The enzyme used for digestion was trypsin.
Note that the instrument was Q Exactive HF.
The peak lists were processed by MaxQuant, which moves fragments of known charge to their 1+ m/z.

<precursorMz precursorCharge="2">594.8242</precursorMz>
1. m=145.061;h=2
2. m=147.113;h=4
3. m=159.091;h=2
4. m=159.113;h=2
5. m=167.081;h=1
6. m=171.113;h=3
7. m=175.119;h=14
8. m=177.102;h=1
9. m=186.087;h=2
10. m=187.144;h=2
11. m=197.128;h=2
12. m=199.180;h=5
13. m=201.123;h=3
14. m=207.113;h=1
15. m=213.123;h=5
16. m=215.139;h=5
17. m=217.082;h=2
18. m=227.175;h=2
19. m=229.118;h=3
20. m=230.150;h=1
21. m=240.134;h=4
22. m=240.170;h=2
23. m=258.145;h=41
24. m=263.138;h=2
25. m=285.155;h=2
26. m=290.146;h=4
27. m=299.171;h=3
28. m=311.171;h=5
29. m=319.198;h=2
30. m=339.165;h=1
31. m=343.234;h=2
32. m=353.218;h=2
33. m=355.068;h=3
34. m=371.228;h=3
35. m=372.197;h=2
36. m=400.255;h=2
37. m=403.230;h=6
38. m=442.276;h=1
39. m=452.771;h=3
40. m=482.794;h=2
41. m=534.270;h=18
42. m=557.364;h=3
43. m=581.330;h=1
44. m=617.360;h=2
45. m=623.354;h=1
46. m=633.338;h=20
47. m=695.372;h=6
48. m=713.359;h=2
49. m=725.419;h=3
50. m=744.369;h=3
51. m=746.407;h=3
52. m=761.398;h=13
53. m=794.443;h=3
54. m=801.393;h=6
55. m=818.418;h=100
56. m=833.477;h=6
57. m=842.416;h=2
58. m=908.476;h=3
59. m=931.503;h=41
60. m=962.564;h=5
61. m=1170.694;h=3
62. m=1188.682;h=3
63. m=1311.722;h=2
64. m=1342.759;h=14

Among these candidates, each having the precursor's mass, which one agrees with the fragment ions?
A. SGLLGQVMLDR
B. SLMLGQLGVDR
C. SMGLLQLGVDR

A, namely SGLLGQVMLDR. Matching b and y ions: 11 for A, 3 for B and 2 for C.

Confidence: 0.99
Peak labels:
818.418	y7
258.145	b3
931.503	y8
633.338	y5
534.270	y4
175.119	y1
761.398	y6
801.393	y7-NH3
403.230	y3
199.180	LL-CO internal
290.146	y2
240.134	b3-H2O
299.171	LGQ internal
744.369	y6-NH3
371.228	b4
171.113	GL internal
201.123	LD-CO internal
229.118	LD internal
343.234	a4
186.087	GQ internal
227.175	LL internal
353.218	b4-H2O
145.061	b2
372.197	y6-H2O 2+
285.155	GQV internal
230.150	a3